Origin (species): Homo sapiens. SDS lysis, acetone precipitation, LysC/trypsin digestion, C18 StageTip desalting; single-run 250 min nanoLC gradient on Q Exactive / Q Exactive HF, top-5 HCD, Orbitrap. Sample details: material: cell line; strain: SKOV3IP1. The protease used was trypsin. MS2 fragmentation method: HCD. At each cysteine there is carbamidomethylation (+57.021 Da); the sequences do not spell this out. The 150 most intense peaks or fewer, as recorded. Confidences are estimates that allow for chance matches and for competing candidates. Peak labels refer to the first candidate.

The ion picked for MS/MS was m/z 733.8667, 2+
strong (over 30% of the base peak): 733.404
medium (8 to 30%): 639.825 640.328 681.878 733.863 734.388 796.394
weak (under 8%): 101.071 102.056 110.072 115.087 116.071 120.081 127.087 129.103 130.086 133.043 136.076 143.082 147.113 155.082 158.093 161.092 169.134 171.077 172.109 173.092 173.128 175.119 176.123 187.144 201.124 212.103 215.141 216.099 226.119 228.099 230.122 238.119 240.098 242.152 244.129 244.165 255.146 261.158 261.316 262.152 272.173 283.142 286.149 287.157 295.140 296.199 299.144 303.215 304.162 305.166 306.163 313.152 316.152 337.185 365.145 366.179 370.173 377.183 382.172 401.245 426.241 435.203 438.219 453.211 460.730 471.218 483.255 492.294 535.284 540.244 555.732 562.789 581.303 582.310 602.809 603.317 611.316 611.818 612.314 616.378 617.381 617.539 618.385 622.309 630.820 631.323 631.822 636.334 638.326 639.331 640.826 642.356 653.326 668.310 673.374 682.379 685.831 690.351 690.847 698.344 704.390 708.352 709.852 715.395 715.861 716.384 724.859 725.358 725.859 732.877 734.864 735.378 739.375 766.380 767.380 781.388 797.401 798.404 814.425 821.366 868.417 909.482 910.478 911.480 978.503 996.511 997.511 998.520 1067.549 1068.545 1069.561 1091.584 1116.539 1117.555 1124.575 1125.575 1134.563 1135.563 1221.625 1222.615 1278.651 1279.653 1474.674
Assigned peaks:
127.087  internal-GP-CO
129.103  y1-H2O
130.086  y1-NH3
136.076  Y immonium
147.113  y1
155.082  internal-GP
161.092  a2
171.077  b2-H2O
173.128  internal-SL-CO
201.124  internal-SL
212.103  internal-GPG
216.099  internal-GAS
226.119  internal-PGA
228.099  b3-H2O
283.142  internal-GPGA
303.215  y2
313.152  internal-TGPG
382.172  b5-H2O
435.203  internal-YDR
453.211  b6-H2O
471.218  b6
483.255  internal-PGASLG
540.244  b7-H2O
562.789  y11^2
581.303  y4
611.316  y12^2
611.818  y12^2 isotope
612.314  y12^2 2nd isotope
630.820  y13-H2O^2
631.323  y13-H2O^2 isotope
631.822  y13-H2O^2 2nd isotope
638.326  y5
639.331  y5 isotope
639.825  y13^2
640.328  y13^2 isotope
640.826  y13^2 2nd isotope
653.326  b8-H2O
690.351  y14^2
690.847  y14^2 isotope
724.859  precursor-H2O^2
725.358  precursor-NH3^2
725.859  precursor-NH3^2 isotope
733.863  precursor^2
739.375  y6
796.394  y7
797.401  y7 isotope
798.404  y7 2nd isotope
868.417  b11-H2O
909.482  y8
910.478  y8 isotope
911.480  y8 2nd isotope
978.503  y9-H2O
996.511  y9
997.511  y9 isotope
998.520  y9 2nd isotope
1067.549  y10
1068.545  y10 isotope
1124.575  y11
1125.575  y11 isotope
1221.625  y12
1278.651  y13
1279.653  y13 isotope
Best candidate: STGPGASLGTGYDRK
Probability correct: 0.99
Next best: nothing close
Modified residues: none; Molecular formula: C61H99N19O23; Calculated monoisotopic mass: 1465.7161 Da; Precursor error: +1.9 ppm; Source protein: Claudin-3 (CLDN3, O15551); Stretches of unproven order: Y12-D13